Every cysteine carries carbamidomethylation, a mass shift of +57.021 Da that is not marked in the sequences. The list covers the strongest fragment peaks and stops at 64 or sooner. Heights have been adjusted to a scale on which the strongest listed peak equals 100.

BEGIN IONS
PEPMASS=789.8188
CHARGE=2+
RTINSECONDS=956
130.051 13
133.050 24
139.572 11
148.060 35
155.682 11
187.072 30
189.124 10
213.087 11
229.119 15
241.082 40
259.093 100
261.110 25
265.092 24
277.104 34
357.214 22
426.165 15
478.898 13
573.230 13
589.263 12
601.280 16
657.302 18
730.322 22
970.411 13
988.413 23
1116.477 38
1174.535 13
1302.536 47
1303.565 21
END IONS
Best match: KEVDEEEEQGEEE
How sure: 0.99
Modified residues: none
Monoisotopic mass: 1577.6217 Da
Error: +0.9 ppm
Explained intensity: 61%
Cleavages seen: 7 of 12
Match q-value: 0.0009
Species: Pisum sativum
Cleavage: one end was not made by the enzyme
Residues whose order the peaks leave open: K1-V3, D4-E5, G10-E11
Fragment annotation: 130.051 (y1-H2O) | 148.060 (y1) | 187.072 (internal GE) | 229.119 (internal EV) | 259.093 (y2-H2O) | 277.104 (y2) | 357.214 (b3) | 601.280 (b5) | 730.322 (b6) | 970.411 (b8-H2O) | 988.413 (b8) | 1116.477 (b9) | 1302.536 (b11)

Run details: The study covers Lathyrus oleraceus and Aspergillus oryzae RIB40. Sample conditions: material: aqueous extract of colonized pea; time: 7 days; medium: whole yellow pea (solid-state fermentation). The protein sample was treated with trypsin for digestion. Instrument: Orbitrap Exploris 480.